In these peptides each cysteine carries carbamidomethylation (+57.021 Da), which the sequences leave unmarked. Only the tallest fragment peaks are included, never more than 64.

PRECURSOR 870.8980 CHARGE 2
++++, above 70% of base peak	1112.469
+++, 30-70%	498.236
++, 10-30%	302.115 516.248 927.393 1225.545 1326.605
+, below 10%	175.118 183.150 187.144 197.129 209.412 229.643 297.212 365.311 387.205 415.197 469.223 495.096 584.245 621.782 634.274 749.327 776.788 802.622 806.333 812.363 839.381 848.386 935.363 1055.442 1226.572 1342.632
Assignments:
y1 +R: 175.118
y3 +YM: 469.223
y4 +D: 584.245
y6 +EV: 812.363
y7 +D: 927.393
y8 +Q: 1055.442
y9 +G: 1112.469
y10 +I: 1225.545
y11 +T: 1326.605
b3 +FN(-nh3)G: 302.115
b4 +L: 415.197
b5 +T: 516.248
b5-H2O: 498.236
a4: 387.205
First choice: FN(-nh3)GLTIGQDEVDYMR (prob. 70%)
Neutral mass: 1739.781 Da

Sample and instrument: Species in the dataset: Spodoptera frugiperda and Trichoplusia ni. The sample: strain: High Five; material: cells; extract: tryptic peptides, high pH reversed-phase prefractionated; method: MaxQuant Andromeda peak list, HCD FTMS. The digest was prepared with trypsin. These are deconvoluted peaks, so an ion of higher charge, the precursor included, can appear at its 1+ m/z.